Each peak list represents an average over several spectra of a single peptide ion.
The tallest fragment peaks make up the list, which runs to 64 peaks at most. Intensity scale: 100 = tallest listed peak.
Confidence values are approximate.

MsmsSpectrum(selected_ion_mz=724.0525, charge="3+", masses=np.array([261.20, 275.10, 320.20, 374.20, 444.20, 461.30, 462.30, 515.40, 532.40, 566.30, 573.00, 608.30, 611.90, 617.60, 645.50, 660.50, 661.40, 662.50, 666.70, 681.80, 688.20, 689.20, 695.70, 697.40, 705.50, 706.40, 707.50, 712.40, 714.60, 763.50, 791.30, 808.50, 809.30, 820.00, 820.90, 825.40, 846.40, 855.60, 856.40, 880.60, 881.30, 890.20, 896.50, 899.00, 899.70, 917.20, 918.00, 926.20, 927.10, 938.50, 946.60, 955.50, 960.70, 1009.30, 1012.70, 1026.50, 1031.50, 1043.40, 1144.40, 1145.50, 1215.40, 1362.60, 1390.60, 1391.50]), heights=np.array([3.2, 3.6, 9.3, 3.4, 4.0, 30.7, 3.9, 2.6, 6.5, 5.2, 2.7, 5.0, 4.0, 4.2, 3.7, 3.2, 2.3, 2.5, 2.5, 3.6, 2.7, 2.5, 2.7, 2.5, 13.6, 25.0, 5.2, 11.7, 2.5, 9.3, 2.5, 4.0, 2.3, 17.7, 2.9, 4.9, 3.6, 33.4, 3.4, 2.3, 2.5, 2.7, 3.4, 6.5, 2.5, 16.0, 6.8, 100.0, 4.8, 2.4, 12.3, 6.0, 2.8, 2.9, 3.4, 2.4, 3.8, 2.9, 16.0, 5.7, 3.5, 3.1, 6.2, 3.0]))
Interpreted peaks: y2 at 261.20, b3 at 320.20, y3 at 374.20, y4 at 461.30, y4 iso1 at 462.30, y5 at 532.40, b11^2+ at 573.00, y6 at 645.50, y12^2+ at 662.50, b14^2+ at 763.50, y7 at 808.50, b15^2+ at 820.00, b16^2+ at 855.60, b17^2+ at 899.00, y17-H2O^2+ at 917.20, y17^2+ at 926.20, y8-NH3 at 938.50, b18-H2O^2+ at 946.60, b9 at 960.70, b19^2+ at 1012.70, y9 at 1026.50, b10 at 1031.50, b11 at 1144.40, b11 iso1 at 1145.50, b13 at 1362.60
Leading candidate: DGFPLSETLAIAFYLASLNK
Confidence: 99%
Chemical formula: C102H156N22O30
Share of listed intensity explained: 63%
Bonds covered: 12 of 19
Protein: Elongation factor 1-gamma (tef3, P40921)
Position in protein: 59-78
Order not fixed by the main ion series: D1-F3, P4-T8, A12-F13

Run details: Organism(s): Schizosaccharomyces pombe. The fragments were produced by CID. Fragments were measured at unit resolution, so match them within 0.5 m/z.